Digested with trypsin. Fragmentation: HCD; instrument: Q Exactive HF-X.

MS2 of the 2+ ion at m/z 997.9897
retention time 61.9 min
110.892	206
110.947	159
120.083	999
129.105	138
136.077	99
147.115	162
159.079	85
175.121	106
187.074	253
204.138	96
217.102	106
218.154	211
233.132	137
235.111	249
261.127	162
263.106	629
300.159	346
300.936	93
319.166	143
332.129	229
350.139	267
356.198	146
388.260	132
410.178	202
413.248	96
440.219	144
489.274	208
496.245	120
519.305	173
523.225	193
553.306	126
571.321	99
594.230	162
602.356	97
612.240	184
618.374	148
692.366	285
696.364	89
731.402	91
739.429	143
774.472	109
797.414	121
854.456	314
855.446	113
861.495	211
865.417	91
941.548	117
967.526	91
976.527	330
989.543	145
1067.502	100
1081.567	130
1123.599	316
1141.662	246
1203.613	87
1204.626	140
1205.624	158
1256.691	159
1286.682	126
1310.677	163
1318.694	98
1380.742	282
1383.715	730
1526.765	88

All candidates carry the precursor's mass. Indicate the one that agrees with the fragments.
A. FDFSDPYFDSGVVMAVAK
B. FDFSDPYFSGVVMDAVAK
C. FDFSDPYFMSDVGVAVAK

FDFSDPYFDSGVVMAVAK, labeled A.

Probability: 90%
Ion assignments:
- 120.08: imm F
- 129.11: y1-H2O
- 136.08: imm Y
- 147.12: y1
- 218.15: y2
- 233.13: PY-CO internal
- 235.11: a2
- 261.13: PY internal
- 263.11: b2
- 332.13: DFS-H2O internal
- 350.14: DFS internal
- 388.26: y4
- 410.18: b3
- 519.31: y5
- 523.23: DPYF internal
- 594.23: b5-H2O
- 612.24: b5
- 618.37: y6
- 692.37: y13++
- 774.47: y8
- 861.50: y9
- 976.53: y10
- 1123.60: y11
- 1383.72: y13